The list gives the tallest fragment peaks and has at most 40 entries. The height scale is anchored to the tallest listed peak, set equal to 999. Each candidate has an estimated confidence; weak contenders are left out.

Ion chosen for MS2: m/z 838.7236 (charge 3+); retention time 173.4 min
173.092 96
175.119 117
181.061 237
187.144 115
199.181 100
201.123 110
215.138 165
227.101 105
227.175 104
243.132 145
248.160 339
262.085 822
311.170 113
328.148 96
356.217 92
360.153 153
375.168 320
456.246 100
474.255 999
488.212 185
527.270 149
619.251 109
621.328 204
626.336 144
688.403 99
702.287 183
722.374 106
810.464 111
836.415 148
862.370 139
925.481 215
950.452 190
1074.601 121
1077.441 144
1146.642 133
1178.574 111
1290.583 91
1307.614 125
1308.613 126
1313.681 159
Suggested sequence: NM[Oxidation]IPFDQMTIEDLNNTFPETK
Probability: 99%
Modifications: oxidation on M2
Precursor mass error: +1.4 ppm
Share of listed intensity explained: 70%
From protein: ATP synthase subunit d, mitochondrial (atp5pd, Q6PC77)
Protein positions: 124-144
Observed mass: 2513.149 Da
Residues the ladder does not order: N1-M2, P4-Q7, M8-I10, D12-L13, P18-E19, T20-K21
Fragment annotation:
int. TI-CO 187.144
int. TI 215.138
int. PE 227.101
int. IE 243.132
y2 248.160
b2 262.085
y5^2 311.170
int. PET 328.148
int. PFD 360.153
b3 375.168
y4-H2O 456.246
y4 474.255
int. PFDQ 488.212
int. PFDQM 619.251
y5 621.328
y6 722.374
y7 836.415
b7 862.370
y8 950.452
b9-NH3 1077.441
y10 1178.574
y11-NH3 1290.583
y11 1307.614
y11 isotope 1308.613

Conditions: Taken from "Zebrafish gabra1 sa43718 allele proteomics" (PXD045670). The sample under study is from Danio rerio. Recorded for this sample: material: whole brain homogenate. Enzyme: trypsin. Instrument for these spectra: Q Exactive.